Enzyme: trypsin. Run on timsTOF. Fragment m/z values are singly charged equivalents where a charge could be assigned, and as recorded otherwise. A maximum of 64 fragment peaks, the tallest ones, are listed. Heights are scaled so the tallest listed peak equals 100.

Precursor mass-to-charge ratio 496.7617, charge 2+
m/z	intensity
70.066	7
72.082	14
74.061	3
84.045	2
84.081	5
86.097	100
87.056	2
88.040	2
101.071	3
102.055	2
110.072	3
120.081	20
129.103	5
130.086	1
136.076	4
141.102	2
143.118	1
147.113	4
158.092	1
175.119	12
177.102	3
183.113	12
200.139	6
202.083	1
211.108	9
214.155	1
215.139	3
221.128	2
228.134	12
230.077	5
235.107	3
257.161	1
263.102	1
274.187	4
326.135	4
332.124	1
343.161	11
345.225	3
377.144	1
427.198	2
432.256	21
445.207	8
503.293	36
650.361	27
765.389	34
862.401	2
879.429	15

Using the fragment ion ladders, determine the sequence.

Converting the precursor at m/z 496.7617 (2+) to neutral mass gives 991.509 Da.

The y series goes from the C-terminus, and its starting value is water plus a proton (19.018):
y1 175.119: +156.101 = R
y2 274.187: +99.068 = V
y3 345.225: +71.038 = A
y4 432.256: +87.031 = S
y5 503.293: +71.037 = A
y6 650.361: +147.068 = F
y7 765.389: +115.028 = D
y8 879.429: +114.040 = N
From: last y ion; to: whole peptide (MH+); difference: 113.09 = L/I

From a start of one proton (1.007), the b ions read from the N-terminal end:
b2 228.134: +227.127 = a gap (could be A + R, or L/I + N, or Q + V, in either order)
b3 343.161: +115.027 = D

For the matched peptide, LNDFASAVR, the calculated mass is 991.509 Da. Telling L from I takes more than these masses.

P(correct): 0.99
Peak annotations:
175.119: y1
274.187: y2
345.225: y3
432.256: y4
503.293: y5
650.361: y6
765.389: y7
879.429: y8
228.134: b2
343.161: b3
158.092: y1-17
257.161: y2-17
862.401: y8-17
211.108: b2-17
326.135: b3-17
200.139: a2
202.083: int(ND-28)
230.077: int(ND)
235.107: int(DF-28)
263.102: int(DF)
377.144: int(NDF)
72.082: imm(V)
86.097: imm(L/I)
87.056: imm(N)
88.040: imm(D)
120.081: imm(F)